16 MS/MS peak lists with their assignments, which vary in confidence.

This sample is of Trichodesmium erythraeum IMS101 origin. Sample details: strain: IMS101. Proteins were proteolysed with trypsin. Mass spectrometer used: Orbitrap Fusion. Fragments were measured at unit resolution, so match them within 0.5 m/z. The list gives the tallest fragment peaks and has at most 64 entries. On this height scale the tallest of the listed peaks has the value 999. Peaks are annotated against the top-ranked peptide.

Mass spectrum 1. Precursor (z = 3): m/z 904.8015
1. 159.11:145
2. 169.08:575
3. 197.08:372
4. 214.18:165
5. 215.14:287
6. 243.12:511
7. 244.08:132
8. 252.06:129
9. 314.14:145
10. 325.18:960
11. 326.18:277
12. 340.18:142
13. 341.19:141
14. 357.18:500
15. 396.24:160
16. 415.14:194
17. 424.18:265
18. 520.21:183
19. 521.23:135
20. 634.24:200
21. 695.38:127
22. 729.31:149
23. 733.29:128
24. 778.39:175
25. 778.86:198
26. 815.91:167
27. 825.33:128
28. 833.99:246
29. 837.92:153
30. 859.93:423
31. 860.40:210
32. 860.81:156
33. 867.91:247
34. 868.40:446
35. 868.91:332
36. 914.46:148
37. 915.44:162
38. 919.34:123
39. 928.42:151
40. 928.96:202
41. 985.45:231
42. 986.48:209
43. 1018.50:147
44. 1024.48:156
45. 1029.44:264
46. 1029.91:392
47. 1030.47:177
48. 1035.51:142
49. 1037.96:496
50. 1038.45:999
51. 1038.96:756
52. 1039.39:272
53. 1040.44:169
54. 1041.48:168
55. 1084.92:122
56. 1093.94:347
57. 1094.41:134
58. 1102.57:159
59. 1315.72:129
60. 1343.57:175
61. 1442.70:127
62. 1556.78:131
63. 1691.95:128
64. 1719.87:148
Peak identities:
imm. W 159.11
a2 215.14
b2 243.12
b3 314.14
y3-NH3 340.18
y3 357.18
y4 520.21
y5 634.24
y6 733.29
y16^2+ 868.40
y19^2+ 1038.45
Hits: {"LEAPVQPGWPSVRPASPPIVNYHNS": "90%"}
Formula: C124H186N34O35 | Matched intensity: 23% | Measured neutral mass: 2711.383 Da

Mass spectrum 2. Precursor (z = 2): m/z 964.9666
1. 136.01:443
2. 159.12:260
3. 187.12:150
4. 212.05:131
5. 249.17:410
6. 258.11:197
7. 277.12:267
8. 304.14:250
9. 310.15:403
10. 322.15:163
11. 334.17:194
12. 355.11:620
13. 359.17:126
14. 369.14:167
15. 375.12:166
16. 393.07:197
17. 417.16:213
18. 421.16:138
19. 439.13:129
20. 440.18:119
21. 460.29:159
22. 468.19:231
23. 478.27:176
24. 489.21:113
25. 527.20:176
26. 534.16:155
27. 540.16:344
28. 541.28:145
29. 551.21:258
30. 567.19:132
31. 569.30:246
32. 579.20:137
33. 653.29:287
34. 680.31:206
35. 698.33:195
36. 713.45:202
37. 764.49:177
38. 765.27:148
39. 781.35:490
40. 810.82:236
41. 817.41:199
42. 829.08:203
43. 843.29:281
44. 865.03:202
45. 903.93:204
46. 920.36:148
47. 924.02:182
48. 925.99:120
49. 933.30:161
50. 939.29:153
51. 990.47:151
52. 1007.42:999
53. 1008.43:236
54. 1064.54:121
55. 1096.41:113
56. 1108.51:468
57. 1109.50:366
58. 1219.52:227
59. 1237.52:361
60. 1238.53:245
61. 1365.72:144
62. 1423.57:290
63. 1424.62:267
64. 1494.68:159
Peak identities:
imm. Y 136.01
imm. W 159.12
a2 249.17
b2 277.12
y2 310.15
b3 334.17
b4-H2O 417.16
y3-H2O 421.16
y3 439.13
a5 478.27
y4 540.16
y4 isotope 541.28
y5 653.29
y6 781.35
y8-NH3 990.47
y8 1007.42
y8 isotope 1008.43
y9 1108.51
y9 isotope 1109.50
y10-H2O 1219.52
y10 1237.52
y10 isotope 1238.53
y11 1423.57
y11 isotope 1424.62
y12 1494.68
Hits: {"IYGTAWETPEQLTEYK": "99%"}
Formula: C89H129N19O29 | Matched intensity: 51% | Measured neutral mass: 1927.919 Da

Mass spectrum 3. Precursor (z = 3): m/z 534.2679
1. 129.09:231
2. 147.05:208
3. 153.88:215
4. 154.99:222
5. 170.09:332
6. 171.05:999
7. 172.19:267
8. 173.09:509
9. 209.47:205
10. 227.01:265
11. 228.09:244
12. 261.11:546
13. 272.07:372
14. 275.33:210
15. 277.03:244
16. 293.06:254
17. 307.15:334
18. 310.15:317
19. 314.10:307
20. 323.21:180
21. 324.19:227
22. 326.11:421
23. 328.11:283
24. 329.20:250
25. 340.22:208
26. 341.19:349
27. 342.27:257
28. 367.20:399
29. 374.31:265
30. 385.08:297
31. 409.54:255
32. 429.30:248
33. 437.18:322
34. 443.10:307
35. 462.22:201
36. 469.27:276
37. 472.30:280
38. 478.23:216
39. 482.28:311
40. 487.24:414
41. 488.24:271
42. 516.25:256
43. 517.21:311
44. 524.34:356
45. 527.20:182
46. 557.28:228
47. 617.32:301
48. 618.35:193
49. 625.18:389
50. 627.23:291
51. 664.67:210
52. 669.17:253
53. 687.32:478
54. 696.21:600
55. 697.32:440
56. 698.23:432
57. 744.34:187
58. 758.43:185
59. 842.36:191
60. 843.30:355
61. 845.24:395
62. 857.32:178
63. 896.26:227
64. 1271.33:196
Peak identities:
y1-H2O 129.09
y1 147.05
b3^2+ 171.05
b3-H2O 323.21
b3 341.19
y9^2+ or b8^2+ 469.27
b4 527.20
y12^2+ 687.32
Hits: {"ARLWHDASLSEGMK": "90%"}
Formula: C69H109N21O21S | Matched intensity: 15% | Measured neutral mass: 1599.782 Da

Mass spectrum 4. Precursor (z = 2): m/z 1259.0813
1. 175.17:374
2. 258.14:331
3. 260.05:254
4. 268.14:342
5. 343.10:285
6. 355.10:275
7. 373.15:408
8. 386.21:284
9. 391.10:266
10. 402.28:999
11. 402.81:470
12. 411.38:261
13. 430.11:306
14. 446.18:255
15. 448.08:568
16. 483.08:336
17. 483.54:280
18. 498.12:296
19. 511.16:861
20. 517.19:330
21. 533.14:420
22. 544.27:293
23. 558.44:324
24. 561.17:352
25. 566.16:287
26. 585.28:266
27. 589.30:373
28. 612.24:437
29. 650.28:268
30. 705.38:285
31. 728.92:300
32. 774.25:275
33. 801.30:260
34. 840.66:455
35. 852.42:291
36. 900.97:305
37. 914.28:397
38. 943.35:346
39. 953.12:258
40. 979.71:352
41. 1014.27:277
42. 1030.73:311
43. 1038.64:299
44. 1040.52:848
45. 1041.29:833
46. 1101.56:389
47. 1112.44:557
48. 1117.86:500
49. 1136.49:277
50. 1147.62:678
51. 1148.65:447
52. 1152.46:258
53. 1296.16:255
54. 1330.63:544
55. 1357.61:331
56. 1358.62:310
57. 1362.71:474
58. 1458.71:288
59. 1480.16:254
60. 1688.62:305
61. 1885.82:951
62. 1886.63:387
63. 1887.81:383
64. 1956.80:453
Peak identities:
y1 175.17
b3-H2O 258.14
b4-H2O 373.15
b4 391.10
y3 402.28
b5-H2O 430.11
b5 448.08
y4 517.19
b6-NH3 544.27
b6 561.17
y6 705.38
y7 852.42
y17^2+ 943.35
y9 1040.52
y12 1357.61
y12 isotope 1358.62
y13 1458.71
y17 1885.82
y17 isotope 1886.63
y18 1956.80
Hits: {"STSDGIAPTDNTVFASTFGMDINR": "99%"}
Formula: C106H165N29O40S | Matched intensity: 35% | Measured neutral mass: 2516.148 Da

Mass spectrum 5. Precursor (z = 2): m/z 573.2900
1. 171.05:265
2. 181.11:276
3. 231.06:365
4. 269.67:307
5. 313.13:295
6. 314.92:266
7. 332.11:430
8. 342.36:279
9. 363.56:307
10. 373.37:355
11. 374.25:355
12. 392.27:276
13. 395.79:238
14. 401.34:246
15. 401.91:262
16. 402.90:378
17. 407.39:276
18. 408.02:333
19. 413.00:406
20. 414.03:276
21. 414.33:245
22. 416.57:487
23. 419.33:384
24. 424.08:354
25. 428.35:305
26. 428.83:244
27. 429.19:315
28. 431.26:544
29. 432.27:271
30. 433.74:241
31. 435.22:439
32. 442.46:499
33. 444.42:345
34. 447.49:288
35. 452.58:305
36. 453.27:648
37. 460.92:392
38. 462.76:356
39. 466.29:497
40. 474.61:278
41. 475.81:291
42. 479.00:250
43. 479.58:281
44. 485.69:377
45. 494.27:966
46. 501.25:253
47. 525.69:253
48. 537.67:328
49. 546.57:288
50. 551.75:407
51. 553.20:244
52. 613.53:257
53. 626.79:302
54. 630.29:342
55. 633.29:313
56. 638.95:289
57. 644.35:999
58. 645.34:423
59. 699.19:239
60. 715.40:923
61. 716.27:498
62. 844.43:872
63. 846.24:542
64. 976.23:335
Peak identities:
b2 171.05
y4 374.25
b4 431.26
y7 644.35
y7 isotope 645.34
y8 715.40
y8 isotope 716.27
y9 844.43
Hits: {"AVMEAAAQAGAR": "99%"}
Formula: C46H80N16O16S | Matched intensity: 20% | Measured neutral mass: 1144.565 Da

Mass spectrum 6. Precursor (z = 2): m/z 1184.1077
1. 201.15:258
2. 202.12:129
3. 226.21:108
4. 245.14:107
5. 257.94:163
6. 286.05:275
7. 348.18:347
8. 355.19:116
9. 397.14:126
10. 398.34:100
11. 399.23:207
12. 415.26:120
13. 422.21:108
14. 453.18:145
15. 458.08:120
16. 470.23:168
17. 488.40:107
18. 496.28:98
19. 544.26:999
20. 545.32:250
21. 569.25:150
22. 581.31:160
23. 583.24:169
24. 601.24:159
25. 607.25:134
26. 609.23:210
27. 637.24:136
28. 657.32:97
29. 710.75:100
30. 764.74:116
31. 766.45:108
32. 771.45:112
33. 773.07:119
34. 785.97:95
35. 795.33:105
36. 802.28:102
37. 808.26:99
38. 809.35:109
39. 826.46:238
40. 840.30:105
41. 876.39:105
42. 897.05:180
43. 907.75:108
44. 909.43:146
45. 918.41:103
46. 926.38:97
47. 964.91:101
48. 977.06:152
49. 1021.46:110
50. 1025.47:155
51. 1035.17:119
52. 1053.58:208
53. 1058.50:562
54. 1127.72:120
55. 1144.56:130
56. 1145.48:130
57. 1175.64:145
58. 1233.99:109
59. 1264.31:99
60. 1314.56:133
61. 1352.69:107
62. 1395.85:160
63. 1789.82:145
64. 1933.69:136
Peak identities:
a2 201.15
b3 286.05
y3 348.18
b4 399.23
b5-H2O 496.28
y5 544.26
y5 isotope 545.32
b6-H2O 583.24
b6 601.24
y6 657.32
b8 771.45
b20-H2O^2+ 1058.50
Hits: {"DLGLDSVAVETDKYGFIPVNSK": "90%"}
Formula: C106H167N25O36 | Matched intensity: 35% | Measured neutral mass: 2366.201 Da

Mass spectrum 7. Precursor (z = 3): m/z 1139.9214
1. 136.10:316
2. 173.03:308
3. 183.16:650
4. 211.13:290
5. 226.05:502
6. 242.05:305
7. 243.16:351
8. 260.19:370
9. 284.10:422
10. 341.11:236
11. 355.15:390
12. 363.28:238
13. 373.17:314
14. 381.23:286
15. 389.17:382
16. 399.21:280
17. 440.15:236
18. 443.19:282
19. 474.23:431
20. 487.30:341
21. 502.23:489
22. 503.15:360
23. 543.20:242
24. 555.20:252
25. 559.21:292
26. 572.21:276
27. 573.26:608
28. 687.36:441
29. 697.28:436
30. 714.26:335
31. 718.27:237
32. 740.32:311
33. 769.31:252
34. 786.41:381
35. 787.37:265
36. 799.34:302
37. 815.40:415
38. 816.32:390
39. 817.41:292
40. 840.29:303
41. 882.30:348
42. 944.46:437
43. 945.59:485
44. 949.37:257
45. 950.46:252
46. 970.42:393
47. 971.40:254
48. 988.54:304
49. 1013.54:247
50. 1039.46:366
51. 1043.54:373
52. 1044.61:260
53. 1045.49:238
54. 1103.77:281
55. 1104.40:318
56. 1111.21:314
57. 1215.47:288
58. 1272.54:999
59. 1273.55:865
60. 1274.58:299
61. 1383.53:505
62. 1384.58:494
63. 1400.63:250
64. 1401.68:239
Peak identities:
imm. Y 136.10
b2 173.03
b3-H2O or y2-H2O 242.05
y2 260.19
b4-H2O or y3-H2O 355.15
b4 or y3 373.17
b5 487.30
y4 502.23
y5 573.26
y6 687.36
b13^2+ 718.27
y7 815.40
y8 944.46
b9-H2O 970.42
b9 988.54
y9 1043.54
y9 isotope 1044.61
y11 1215.47
y12 or b12 1272.54
y13 1400.63
y13 isotope 1401.68
Hits: {"ATSINPQYLGLNYAPISTLQGGDVEQNAEILK": "90%"}
Formula: C151H241N39O51 | Matched intensity: 35% | Measured neutral mass: 3416.742 Da

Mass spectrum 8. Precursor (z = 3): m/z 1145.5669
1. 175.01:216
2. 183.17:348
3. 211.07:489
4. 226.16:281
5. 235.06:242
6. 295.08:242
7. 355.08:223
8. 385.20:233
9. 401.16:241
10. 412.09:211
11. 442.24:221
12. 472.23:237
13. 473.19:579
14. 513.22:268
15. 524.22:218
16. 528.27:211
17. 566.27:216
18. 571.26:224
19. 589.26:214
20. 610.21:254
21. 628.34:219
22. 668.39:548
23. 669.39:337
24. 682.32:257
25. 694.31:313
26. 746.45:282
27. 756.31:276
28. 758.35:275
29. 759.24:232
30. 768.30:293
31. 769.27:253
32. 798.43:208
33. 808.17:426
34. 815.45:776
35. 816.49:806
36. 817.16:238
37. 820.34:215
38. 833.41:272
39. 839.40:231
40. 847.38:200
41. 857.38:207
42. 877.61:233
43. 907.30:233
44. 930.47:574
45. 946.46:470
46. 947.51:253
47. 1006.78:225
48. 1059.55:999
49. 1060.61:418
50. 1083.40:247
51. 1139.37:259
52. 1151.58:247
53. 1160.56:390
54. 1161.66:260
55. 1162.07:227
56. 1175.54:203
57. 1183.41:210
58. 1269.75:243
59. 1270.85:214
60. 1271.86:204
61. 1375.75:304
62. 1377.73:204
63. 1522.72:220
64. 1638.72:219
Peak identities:
y1 175.01
y3 401.16
y4 472.23
b5 513.22
b6-H2O 566.27
y5 571.26
y6 668.39
b7-H2O 694.31
y7-NH3 798.43
y7 815.45
y8 930.47
y9 1059.55
y9 isotope 1060.61
y10 1160.56
y10 isotope 1161.66
y12 1375.75
y13 1522.72
Hits: {"TVPQSAQQQGGEQTPIFDFSQTEDFPVALLR": "90%"}
Formula: C152H232N40O51 | Matched intensity: 33% | Measured neutral mass: 3433.679 Da

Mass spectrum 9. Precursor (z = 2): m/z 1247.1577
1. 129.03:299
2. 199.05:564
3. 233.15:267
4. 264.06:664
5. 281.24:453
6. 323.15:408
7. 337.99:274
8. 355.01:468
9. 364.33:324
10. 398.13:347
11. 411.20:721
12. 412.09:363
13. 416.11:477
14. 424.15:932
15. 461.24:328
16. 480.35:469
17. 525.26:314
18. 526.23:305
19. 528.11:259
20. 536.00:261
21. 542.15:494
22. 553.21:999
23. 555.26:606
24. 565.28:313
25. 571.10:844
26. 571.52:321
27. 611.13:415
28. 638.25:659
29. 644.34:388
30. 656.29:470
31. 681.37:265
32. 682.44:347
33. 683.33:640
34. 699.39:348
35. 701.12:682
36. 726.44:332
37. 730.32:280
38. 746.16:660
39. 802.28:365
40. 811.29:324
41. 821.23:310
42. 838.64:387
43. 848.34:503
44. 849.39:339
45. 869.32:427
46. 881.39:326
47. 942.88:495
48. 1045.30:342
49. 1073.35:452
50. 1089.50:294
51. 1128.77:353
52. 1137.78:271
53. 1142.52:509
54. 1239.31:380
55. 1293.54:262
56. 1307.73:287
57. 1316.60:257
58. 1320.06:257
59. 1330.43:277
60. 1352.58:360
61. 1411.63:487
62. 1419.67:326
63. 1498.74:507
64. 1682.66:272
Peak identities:
y1-H2O 129.03
a2 199.05
b3-NH3 337.99
b3 355.01
b5 571.10
b6-H2O 681.37
b6 699.39
y6 701.12
b12 1293.54
Hits: {"[-17.0265]-QDQDTQIALSPLISLADEIAQIK": "60%", "something else": "40%"}
Measured neutral mass: 2492.301 Da

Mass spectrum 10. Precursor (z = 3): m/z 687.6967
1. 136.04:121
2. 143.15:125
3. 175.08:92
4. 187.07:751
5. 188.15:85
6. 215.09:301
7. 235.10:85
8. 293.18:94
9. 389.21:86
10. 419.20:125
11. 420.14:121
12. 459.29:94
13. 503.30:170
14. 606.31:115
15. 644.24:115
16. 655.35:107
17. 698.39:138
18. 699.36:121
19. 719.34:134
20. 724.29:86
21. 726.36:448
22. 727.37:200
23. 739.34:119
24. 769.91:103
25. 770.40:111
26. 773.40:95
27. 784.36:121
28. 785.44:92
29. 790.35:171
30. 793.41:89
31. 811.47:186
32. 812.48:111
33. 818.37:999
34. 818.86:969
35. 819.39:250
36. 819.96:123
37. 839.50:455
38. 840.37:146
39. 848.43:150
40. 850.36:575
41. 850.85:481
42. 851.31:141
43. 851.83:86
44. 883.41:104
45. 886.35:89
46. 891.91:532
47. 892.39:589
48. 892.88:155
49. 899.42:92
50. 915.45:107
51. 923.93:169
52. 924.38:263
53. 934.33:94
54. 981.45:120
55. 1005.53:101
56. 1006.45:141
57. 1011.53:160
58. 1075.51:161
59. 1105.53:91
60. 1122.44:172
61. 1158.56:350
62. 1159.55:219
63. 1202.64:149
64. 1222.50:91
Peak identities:
y1 175.08
a2 187.07
b2 215.09
y4 or b4 459.29
y5 606.31
y6 719.34
y13^2+ 773.40
y7 848.43
y15^2+ 850.36
y16^2+ 924.38
Hits: {"TIFPGGREEILEIM[+15.9949]QGVR": "90%"}
Formula: C90H149N25O28S | Matched intensity: 19% | Measured neutral mass: 2060.068 Da

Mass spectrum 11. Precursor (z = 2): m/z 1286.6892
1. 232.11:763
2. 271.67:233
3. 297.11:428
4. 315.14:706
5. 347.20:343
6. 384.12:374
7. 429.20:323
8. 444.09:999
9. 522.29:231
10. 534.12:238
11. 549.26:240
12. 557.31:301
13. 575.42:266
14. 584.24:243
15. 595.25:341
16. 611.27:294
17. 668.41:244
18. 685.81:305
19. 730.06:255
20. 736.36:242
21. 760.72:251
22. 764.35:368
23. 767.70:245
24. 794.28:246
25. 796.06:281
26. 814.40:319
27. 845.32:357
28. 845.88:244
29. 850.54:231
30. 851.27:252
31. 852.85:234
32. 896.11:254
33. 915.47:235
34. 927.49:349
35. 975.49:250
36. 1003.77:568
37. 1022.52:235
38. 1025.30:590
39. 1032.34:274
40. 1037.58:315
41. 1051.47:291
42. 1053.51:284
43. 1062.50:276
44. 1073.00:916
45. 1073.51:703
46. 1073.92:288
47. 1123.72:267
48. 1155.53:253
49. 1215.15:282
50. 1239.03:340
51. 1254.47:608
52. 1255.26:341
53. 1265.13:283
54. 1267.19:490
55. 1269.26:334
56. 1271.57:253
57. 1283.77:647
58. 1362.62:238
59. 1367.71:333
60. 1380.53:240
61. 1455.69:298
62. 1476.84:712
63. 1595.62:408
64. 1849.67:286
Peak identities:
y2 232.11
b3-H2O 297.11
b3 315.14
y3 347.20
y4 444.09
y5 557.31
a6 584.24
b6-NH3 595.25
y15^2+ or b8-H2O 764.35
y16^2+ 814.40
y17^2+ 896.11
y18-H2O^2+ 915.47
y9 927.49
y21^2+ 1073.00
y11 1155.53
b13-H2O 1271.57
y12 1283.77
y14 1455.69
Hits: {"VTNLPSIGYTAGDKVEGLSLLPDGR": "99%"}
Formula: C113H186N30O38 | Matched intensity: 35% | Measured neutral mass: 2571.364 Da

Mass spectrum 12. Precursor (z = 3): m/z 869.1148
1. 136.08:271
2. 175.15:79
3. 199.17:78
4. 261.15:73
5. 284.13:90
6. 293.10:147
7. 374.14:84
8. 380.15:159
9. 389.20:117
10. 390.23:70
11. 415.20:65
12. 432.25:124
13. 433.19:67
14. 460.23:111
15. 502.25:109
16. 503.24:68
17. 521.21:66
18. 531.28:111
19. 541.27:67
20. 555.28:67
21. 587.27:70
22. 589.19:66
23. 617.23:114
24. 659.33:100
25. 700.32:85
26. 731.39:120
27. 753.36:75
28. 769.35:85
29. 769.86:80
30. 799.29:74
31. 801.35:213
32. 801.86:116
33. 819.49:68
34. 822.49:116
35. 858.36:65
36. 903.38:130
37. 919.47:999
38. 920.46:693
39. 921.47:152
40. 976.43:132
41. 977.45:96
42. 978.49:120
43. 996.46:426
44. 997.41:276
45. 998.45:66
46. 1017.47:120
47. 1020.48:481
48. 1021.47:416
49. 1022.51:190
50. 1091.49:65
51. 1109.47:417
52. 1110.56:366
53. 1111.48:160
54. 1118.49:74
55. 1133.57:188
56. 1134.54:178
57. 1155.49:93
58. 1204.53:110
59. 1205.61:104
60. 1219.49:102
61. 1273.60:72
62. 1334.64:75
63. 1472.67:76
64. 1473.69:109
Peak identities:
imm. Y 136.08
y1 175.15
b3 380.15
y4-NH3 415.20
y4 432.25
y8^2+ or b4-NH3 460.23
y5 531.28
b10^2+ 555.28
y6 659.33
y7 822.49
y8 919.47
y8 isotope 920.46
b9-H2O 978.49
b9 996.46
b9 isotope 997.41
y9 1020.48
b10-H2O 1091.49
b10 1109.47
b10 isotope 1110.56
y10 1133.57
y11 1204.53
y11 isotope 1205.61
b13 1472.67
Hits: {"ELHPVFASDIYEAITPYQVVSAR": "99%"}
Formula: C120H181N29O36 | Matched intensity: 55% | Measured neutral mass: 2604.323 Da

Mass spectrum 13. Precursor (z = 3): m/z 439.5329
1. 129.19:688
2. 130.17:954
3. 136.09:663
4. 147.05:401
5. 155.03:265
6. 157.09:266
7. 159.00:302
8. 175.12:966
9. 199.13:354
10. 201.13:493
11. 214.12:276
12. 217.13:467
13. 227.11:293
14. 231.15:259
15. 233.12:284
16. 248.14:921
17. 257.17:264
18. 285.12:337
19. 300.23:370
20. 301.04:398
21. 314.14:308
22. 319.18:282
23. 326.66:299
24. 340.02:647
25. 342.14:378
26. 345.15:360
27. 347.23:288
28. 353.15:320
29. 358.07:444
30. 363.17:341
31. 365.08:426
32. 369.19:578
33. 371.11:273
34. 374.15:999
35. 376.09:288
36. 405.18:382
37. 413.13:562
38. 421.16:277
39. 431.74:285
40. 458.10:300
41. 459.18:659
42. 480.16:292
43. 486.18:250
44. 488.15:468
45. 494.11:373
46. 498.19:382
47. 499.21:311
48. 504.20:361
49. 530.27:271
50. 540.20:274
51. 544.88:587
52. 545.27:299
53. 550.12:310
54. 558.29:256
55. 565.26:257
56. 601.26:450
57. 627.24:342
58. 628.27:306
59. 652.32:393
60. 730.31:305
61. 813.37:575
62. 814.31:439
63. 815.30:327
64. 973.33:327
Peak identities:
y1-H2O or y2^2+ 157.09
imm. W 159.00
y1 175.12
y5^2+ 314.14
y3 369.19
y4-H2O 480.16
b4-H2O 486.18
y4 498.19
b4 504.20
y5 627.24
y6 813.37
y7 973.33
Hits: {"VPFC[+57.0215]WEEGHR": "99%"}
Formula: C59H81N17O16S | Matched intensity: 19% | Measured neutral mass: 1315.577 Da

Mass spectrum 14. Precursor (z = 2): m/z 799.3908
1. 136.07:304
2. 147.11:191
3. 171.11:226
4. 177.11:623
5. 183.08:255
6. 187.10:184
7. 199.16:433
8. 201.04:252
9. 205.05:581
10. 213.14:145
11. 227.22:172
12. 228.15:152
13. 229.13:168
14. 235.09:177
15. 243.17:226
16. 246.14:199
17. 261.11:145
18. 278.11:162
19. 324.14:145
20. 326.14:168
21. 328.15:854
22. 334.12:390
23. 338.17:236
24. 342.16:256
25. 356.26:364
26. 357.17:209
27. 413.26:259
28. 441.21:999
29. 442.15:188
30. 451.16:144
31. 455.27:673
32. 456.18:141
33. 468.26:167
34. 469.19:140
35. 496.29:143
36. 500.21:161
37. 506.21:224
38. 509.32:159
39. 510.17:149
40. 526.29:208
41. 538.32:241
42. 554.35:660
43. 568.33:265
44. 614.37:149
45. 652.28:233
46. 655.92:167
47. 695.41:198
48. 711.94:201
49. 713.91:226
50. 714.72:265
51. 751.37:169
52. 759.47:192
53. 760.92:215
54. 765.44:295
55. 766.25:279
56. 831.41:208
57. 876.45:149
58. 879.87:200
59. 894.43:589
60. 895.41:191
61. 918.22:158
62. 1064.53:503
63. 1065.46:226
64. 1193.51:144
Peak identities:
imm. Y 136.07
y1 147.11
a2 177.11
b2-H2O 187.10
b2 205.05
y2-NH3 229.13
y2 246.14
b3 334.12
a5 506.21
y4 538.32
y5 652.28
y6 765.44
y7-H2O 876.45
y7 894.43
y7 isotope 895.41
y9 1064.53
y9 isotope 1065.46
y10 1193.51
Hits: {"GFEAEGIELNYEVK": "99%"}
Formula: C72H108N16O25 | Matched intensity: 32% | Measured neutral mass: 1596.767 Da

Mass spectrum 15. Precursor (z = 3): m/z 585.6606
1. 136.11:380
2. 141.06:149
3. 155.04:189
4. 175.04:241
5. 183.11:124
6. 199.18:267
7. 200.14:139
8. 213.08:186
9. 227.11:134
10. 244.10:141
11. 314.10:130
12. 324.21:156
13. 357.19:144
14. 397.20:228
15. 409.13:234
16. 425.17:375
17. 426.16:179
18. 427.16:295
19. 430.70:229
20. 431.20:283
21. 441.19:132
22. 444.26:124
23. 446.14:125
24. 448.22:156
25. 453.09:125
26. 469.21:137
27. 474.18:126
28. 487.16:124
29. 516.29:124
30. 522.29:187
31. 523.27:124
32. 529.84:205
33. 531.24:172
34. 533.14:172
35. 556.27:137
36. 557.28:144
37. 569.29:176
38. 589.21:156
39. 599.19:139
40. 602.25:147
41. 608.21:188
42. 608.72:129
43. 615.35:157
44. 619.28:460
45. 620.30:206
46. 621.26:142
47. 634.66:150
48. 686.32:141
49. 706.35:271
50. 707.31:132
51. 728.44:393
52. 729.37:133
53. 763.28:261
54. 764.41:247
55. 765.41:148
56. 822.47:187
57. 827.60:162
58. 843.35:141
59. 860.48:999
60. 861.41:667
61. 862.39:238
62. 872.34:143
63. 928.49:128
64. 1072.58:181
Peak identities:
imm. Y 136.11
y1 175.04
a2 199.18
b2 227.11
y3 409.13
y8^2+ 431.20
b8^2+ 448.22
b4 469.21
y9^2+ 487.16
y4 522.29
b5 556.27
b11^2+ 569.29
y5-NH3 602.25
y5 619.28
y5 isotope 620.30
y6 706.35
y6 isotope 707.31
y7 763.28
y8-NH3 843.35
y8 860.48
y8 isotope 861.41
Hits: {"ILLESEPIPGSPLAYR": "99%"}
Formula: C81H131N19O24 | Matched intensity: 44% | Measured neutral mass: 1753.960 Da

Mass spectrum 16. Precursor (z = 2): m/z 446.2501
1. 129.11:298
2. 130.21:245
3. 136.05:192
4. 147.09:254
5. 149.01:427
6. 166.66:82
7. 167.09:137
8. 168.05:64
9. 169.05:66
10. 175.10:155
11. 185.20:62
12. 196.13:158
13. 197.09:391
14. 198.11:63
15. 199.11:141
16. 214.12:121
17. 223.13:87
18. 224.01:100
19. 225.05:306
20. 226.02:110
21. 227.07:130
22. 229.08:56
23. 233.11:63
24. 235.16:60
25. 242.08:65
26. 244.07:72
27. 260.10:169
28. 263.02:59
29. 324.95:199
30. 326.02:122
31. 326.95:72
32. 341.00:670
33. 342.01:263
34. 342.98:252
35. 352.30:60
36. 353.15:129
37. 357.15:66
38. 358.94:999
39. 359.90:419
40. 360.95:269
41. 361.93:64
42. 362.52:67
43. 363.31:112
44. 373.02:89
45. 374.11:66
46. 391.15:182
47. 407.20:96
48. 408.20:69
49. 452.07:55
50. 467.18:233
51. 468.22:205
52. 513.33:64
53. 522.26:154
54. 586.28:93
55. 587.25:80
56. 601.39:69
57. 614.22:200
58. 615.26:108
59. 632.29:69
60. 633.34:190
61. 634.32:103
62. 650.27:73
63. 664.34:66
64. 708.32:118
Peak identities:
y1-H2O 129.11
y1 147.09
a2 214.12
b2-H2O 224.01
b2-NH3 225.05
y2 260.10
b3-H2O 352.30
b3-NH3 353.15
y3 407.20
b4-H2O 467.18
y4 522.26
b5-H2O 614.22
y5-NH3 633.34
y5-NH3 isotope 634.32
y5 650.27
Hits: {"QLQDFIK": "99%"}
Formula: C41H66N10O12 | Matched intensity: 24% | Measured neutral mass: 890.486 Da